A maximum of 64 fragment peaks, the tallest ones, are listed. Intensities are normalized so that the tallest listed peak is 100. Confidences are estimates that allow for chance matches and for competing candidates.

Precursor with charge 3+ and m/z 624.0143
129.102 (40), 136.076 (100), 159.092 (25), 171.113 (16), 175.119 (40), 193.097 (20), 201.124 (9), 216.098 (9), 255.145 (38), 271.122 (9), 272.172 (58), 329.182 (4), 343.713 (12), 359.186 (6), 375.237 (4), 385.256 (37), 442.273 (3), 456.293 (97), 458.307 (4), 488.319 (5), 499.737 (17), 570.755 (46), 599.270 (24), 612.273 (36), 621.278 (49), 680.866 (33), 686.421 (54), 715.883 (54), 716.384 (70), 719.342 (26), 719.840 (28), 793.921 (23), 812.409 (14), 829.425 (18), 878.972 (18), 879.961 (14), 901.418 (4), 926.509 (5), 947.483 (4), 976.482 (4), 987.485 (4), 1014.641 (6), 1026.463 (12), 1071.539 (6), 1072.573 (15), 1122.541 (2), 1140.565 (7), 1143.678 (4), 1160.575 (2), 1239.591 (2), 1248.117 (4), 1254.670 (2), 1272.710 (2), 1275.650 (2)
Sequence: LGLGEGAEEKSIPTLISR
ID confidence: very high
Intensity explained: 17% | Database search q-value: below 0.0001 | Species: Mus musculus
Assigned peaks:
129.102 40 unknown
136.076 100 unknown
159.092 25 unknown
171.113 16 b2
175.119 40 y1
193.097 20 unknown
201.124 9 unknown
216.098 9 unknown
255.145 38 unknown
271.122 9 unknown
272.172 58 unknown
329.182 4 unknown
343.713 12 y6++
359.186 6 unknown
375.237 4 y3
385.256 37 unknown
442.273 3 unknown
456.293 97 unknown
458.307 4 unknown
488.319 5 y4
499.737 17 unknown
570.755 46 unknown
599.270 24 unknown
612.273 36 unknown
621.278 49 unknown
680.866 33 unknown
686.421 54 y6
715.883 54 unknown
716.384 70 unknown
719.342 26 unknown
719.840 28 unknown
793.921 23 y15++
812.409 14 unknown
829.425 18 unknown
878.972 18 y17++
879.961 14 unknown
901.418 4 unknown
926.509 5 unknown
947.483 4 unknown
976.482 4 unknown
987.485 4 unknown
1014.641 6 y9
1026.463 12 unknown
1071.539 6 b11
1072.573 15 unknown
1122.541 2 unknown
1140.565 7 unknown
1143.678 4 y10
1160.575 2 unknown
1239.591 2 unknown
1248.117 4 unknown
1254.670 2 unknown
1272.710 2 y11
1275.650 2 unknown

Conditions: This sample is of Mus musculus origin. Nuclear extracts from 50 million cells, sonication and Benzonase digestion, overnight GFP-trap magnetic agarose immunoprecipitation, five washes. Recorded for this sample: material: nuclear extract; extract: GFP-trap immunoprecipitate. The digest was prepared with trypsin. For these measurements the instrument was Q Exactive HF-X and fragmentation was done by HCD.